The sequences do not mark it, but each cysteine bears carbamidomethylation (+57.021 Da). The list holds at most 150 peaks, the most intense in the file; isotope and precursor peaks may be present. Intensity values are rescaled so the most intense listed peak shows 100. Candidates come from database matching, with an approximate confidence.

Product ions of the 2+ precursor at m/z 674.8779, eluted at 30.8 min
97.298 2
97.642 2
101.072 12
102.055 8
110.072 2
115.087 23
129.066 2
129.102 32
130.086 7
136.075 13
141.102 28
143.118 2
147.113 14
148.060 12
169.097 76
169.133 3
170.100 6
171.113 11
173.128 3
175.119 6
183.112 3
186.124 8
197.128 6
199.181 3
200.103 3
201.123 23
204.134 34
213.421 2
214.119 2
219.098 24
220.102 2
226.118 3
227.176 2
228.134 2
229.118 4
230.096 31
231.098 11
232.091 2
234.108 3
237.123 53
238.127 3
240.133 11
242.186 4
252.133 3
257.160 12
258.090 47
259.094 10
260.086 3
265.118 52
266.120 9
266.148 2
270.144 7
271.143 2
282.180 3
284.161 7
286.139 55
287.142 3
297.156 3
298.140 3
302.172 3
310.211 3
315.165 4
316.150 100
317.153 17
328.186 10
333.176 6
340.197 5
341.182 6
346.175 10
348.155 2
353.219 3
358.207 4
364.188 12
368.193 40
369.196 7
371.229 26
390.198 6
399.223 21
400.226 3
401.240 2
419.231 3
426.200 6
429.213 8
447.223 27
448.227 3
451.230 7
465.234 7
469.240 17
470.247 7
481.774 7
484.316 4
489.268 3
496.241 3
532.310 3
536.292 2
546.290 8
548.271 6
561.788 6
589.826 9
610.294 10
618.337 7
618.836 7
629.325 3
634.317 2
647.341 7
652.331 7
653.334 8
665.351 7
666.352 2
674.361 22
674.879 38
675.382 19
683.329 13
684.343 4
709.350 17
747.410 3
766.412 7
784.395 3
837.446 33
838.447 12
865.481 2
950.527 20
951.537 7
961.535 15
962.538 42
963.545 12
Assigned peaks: y1 (147.113), y2 (204.134), y3 (333.176), y4 (496.241), y6 (709.350), y7 (837.446), y7(2+) (419.231), y8 (950.527), y9(2+) (532.310), y10(2+) (589.826), y11(2+) (618.337), b2 (171.113), b3 (286.139), b4 (399.223), y1-H2O (129.102), y1-NH3 (130.086), y2-H2O (186.124), y3-H2O (315.165), y3-NH3 (316.150), y6-H2O(2+) (346.175), a2 (143.118), a4 (371.229), p(2+) (674.879), immonium E (102.055), immonium Y (136.075), b3+i (287.142), y3-NH3+i (317.153), b4+i (400.226), y11(2+)+i (618.836), p(2+)+i (675.382), y7+i (838.447), y8+i (951.537)
Ranked matches:
1. LGDIIKVNYEGK 99%
Chemical formula: C61H101N15O19
Error: +1.1 ppm
Intensity explained: 37%
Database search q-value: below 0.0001
Protein: Peptidyl-prolyl cis-trans isomerase (CCNA_02889, A0A0H3CBQ0)

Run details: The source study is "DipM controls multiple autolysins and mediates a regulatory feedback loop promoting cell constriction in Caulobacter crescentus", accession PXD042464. Organism(s): Caulobacter vibrioides. Experimental condition: strain: NA1000 derivative; material: cells; extract: anti-FLAG co-immunoprecipitation after formaldehyde crosslinking. Digestion protease: trypsin. Mass spectrometer Q Exactive Plus, fragmentation HCD.